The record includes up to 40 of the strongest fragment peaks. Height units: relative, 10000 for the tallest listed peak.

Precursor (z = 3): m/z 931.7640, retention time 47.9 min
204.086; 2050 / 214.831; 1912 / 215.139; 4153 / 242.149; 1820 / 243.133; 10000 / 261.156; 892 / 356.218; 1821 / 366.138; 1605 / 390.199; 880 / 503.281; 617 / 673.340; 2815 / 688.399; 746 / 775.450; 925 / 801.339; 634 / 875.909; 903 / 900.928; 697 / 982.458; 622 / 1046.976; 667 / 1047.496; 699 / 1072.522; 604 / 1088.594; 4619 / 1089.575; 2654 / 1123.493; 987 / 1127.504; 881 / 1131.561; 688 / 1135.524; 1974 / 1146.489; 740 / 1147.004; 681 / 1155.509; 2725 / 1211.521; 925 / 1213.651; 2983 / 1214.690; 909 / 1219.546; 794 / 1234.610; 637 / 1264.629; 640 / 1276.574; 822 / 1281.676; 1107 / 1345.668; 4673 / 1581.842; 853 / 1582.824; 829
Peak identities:
  261.156 y2
  390.199 y3
  503.281 y4
  688.399 y6
  1135.524 y10
  1345.668 y12
  673.340 y12++
  875.909 y16++
  982.458 y18++
  1046.976 y19++
  1155.509 y21++
  1219.546 y22++
  243.133 b2
  356.218 b3
  1281.676 y12-CH4SO
  1146.489 y21-H2O++
  1147.004 y21-NH3++
  215.139 a2
  242.149 int(LQ)
Possible identities:
* LELQGC[+57.0215]EVNGC[+57.0215]STPLGM[+15.9949]ENGKIENK, 0.99
PTMs: carbamidomethylation on C6, carbamidomethylation on C11 and oxidation on M17
Elemental formula: C113H189N33O43S3
Calculated mass: 2792.2779 Da
Matched intensity: 58%
Bond coverage: 12 of 24
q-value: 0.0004
From protein: Coagulation factor V (F5, P12259)
Location: 2056-2080
Protein's organism: Homo sapiens
Observed mass: 2792.270 Da

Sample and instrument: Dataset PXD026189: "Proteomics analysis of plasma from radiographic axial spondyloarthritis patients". The material is from Homo sapiens. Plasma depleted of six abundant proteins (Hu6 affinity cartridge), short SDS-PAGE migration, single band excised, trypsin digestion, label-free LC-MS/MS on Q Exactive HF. Sample conditions: material: depleted plasma; treatment: adalimumab; clinical group: axial spondyloarthritis, non-responder. Cleaved with trypsin. The instrument used was Q Exactive HF.